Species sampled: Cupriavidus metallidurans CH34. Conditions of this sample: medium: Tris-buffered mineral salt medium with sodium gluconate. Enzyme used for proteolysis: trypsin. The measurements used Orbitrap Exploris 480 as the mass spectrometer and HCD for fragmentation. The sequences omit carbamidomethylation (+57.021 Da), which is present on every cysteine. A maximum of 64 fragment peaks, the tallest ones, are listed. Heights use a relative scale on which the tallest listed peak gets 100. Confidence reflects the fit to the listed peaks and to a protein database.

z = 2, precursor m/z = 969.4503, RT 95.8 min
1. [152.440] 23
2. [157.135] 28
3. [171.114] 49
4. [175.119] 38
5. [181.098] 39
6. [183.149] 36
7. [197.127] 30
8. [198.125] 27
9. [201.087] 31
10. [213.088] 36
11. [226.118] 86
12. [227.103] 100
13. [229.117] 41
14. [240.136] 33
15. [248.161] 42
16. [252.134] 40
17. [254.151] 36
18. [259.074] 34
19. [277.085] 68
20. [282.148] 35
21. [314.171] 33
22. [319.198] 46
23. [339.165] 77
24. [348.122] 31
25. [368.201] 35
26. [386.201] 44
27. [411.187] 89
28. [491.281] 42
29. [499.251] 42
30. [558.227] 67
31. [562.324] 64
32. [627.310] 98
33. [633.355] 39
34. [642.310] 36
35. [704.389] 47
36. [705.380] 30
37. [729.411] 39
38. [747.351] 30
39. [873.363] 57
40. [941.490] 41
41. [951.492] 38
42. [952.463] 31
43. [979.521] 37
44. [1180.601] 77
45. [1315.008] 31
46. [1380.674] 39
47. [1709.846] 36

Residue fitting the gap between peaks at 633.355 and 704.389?
It works out to 71.034, which fits alanine (A) (residue mass 71.037).

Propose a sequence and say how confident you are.
(pyro)-QAVEM(ox)AESNFQAAATAATK - 0.99

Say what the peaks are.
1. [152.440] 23 [unassigned]
2. [157.135] 28 [unassigned]
3. [171.114] 49 [unassigned]
4. [175.119] 38 [unassigned]
5. [181.098] 39 [unassigned]
6. [183.149] 36 [unassigned]
7. [197.127] 30 [unassigned]
8. [198.125] 27 [unassigned]
9. [201.087] 31 [unassigned]
10. [213.088] 36 [unassigned]
11. [226.118] 86 [unassigned]
12. [227.103] 100 [unassigned]
13. [229.117] 41 [unassigned]
14. [240.136] 33 [unassigned]
15. [248.161] 42 [y2]
16. [252.134] 40 [unassigned]
17. [254.151] 36 [a3]
18. [259.074] 34 [unassigned]
19. [277.085] 68 [unassigned]
20. [282.148] 35 [b3]
21. [314.171] 33 [unassigned]
22. [319.198] 46 [y3]
23. [339.165] 77 [unassigned]
24. [348.122] 31 [int EM(ox)A]
25. [368.201] 35 [unassigned]
26. [386.201] 44 [unassigned]
27. [411.187] 89 [b4]
28. [491.281] 42 [y5]
29. [499.251] 42 [unassigned]
30. [558.227] 67 [b5]
31. [562.324] 64 [y6]
32. [627.310] 98 [unassigned]
33. [633.355] 39 [y7]
34. [642.310] 36 [unassigned]
35. [704.389] 47 [y8]
36. [705.380] 30 [unassigned]
37. [729.411] 39 [unassigned]
38. [747.351] 30 [unassigned]
39. [873.363] 57 [unassigned]
40. [941.490] 41 [unassigned]
41. [951.492] 38 [unassigned]
42. [952.463] 31 [unassigned]
43. [979.521] 37 [y10]
44. [1180.601] 77 [y12]
45. [1315.008] 31 [unassigned]
46. [1380.674] 39 [y14]
47. [1709.846] 36 [unassigned]

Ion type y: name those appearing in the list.
y2, y3, y5, y6, y7, y8, y10, y12 and y14.

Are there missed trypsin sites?
The peptide contains none.

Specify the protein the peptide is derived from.
Phasin (PHA-granule associated protein) (phaP, Q1LP40), residues 154 to 172.

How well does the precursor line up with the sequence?
The deviation from the calculated m/z of 969.4491 is +1.2 ppm.